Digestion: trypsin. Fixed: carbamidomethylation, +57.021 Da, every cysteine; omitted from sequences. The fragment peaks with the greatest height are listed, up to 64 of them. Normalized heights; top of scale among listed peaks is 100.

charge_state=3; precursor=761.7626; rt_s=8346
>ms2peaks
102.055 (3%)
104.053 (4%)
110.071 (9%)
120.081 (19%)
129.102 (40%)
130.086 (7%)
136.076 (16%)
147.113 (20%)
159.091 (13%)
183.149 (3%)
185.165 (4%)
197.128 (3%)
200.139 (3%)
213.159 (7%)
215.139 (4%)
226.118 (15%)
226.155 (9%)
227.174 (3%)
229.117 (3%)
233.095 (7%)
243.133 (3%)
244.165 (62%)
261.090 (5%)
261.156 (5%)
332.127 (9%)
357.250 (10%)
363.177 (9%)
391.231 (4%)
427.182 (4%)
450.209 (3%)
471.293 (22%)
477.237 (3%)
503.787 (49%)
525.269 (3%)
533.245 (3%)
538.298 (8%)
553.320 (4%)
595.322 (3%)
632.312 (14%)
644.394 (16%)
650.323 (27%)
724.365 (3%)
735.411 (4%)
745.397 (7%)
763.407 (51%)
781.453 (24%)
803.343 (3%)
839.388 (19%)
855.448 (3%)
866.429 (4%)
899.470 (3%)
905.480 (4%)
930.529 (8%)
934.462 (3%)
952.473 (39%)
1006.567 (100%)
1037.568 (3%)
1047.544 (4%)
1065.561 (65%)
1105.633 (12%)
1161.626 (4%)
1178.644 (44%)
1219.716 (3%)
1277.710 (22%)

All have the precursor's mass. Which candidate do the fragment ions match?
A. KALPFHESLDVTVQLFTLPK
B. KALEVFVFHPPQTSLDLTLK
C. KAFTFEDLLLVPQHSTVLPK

Chosen: C (KAFTFEDLLLVPQHSTVLPK).

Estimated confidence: 0.99
Ion assignments: immonium E at 102.055, immonium H at 110.071, immonium F at 120.081, y1-H2O+ at 129.102, y1-NH3+ at 130.086, y1+ at 147.113, internal LV-CO at 185.165, internal VP at 197.128, b2+ at 200.139, internal LV at 213.159, internal PQ at 226.118, y2-H2O+ at 226.155, internal LL at 227.174, internal DL at 229.117, y2+ at 244.165, y3+ at 357.250, internal PQH at 363.177, y7++ at 391.231, internal PQHS at 450.209, y9++ at 503.787, y10++ at 553.320, b5+ at 595.322, y6+ at 644.394, internal PQHSTV at 650.323, b6+ at 724.365, y7+ at 781.453, b7+ at 839.388, b15-NH3++ at 855.448, b16-H2O++ at 905.480, b8-H2O+ at 934.462, b8+ at 952.473, y9+ at 1006.567, a9+ at 1037.568, b9-H2O+ at 1047.544, b9+ at 1065.561, y10+ at 1105.633, b10-NH3+ at 1161.626, b10+ at 1178.644, b11+ at 1277.710